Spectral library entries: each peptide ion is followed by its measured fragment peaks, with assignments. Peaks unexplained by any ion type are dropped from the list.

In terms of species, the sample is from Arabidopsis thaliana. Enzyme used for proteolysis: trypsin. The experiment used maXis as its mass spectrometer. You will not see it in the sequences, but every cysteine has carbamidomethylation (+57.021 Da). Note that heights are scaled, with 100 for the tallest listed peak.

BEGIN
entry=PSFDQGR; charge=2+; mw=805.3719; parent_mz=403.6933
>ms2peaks
[207.112, 6] = internal-SF-CO
[232.140, 7] = y2
[235.106, 14] = internal-SF
[244.092, 16] = internal-DQ
[304.166, 4] = a3
[343.176, 9] = y3-NH3
[350.135, 19] = internal-SFD
[360.197, 100] = y3
[447.185, 5] = b4
[458.200, 8] = y4-NH3
[475.225, 20] = y4
[709.323, 76] = y6
END
Assignment confidence: very strong

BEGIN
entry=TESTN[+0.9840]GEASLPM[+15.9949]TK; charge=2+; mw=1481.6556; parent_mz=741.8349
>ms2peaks
[231.097, 38] = b2
[492.248, 70] = y4
[605.329, 22] = y5
[674.350, 28] = y6-H2O
[692.361, 87] = y6
[733.321, 16] = precursor-NH3^2+
[892.438, 24] = y8
[949.463, 37] = y9
[1064.491, 100] = y10
[1252.571, 86] = y12
END
Assignment confidence: very strong

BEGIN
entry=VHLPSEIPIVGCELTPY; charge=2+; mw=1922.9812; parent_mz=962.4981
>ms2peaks
[279.133, 87] = y2
[350.219, 17] = b3
[380.180, 33] = y3
[651.849, 10] = b12^2+
[716.363, 11] = b13^2+
[772.911, 8] = b14^2+
[776.429, 74] = b7
[823.436, 37] = b15^2+
[839.360, 9] = y7
[986.564, 21] = b9
[1085.637, 54] = b10
[1148.567, 40] = y10
[1302.691, 8] = b12
[1431.720, 10] = b13
[1544.816, 26] = b14
[1627.849, 30] = b15-H2O
[1645.864, 100] = b15
END
Assignment confidence: very strong